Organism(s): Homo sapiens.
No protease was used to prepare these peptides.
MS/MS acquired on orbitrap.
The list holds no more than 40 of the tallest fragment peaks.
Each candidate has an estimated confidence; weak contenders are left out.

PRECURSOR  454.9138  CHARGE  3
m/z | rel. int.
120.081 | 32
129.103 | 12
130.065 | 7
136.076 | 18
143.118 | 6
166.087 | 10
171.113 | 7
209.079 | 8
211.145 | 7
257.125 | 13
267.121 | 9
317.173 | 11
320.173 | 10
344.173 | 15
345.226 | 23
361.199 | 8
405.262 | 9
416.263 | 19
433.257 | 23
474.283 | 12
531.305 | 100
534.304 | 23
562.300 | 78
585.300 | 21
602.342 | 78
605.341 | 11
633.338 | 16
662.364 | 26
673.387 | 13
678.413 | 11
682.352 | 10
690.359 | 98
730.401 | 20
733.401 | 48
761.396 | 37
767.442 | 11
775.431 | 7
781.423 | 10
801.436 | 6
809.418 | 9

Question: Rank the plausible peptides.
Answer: RYLEAGAAGLRW 0.99

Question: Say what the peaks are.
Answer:
  361.199 y2
  474.283 y3
  531.305 y4
  602.342 y5
  730.401 y7
  801.436 y8
  320.173 b2
  433.257 b3
  562.300 b4
  633.338 b5
  317.173 b5(2+)
  690.359 b6
  761.396 b7
  344.173 y2-NH3
  405.262 a3
  534.304 a4
  605.341 a5
  662.364 a6
  733.401 a7
  143.118 int. GL-CO
  171.113 int. GL
  257.125 int. GAAG
  136.076 imm. Y

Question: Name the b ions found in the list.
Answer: b2, b3, b4, b5, b6 and b7.

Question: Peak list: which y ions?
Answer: y2, y3, y4, y5, y7 and y8.

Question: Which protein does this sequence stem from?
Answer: Hsp70-binding protein 1 (HSPBP1, Q9NZL4), residues 152 to 163.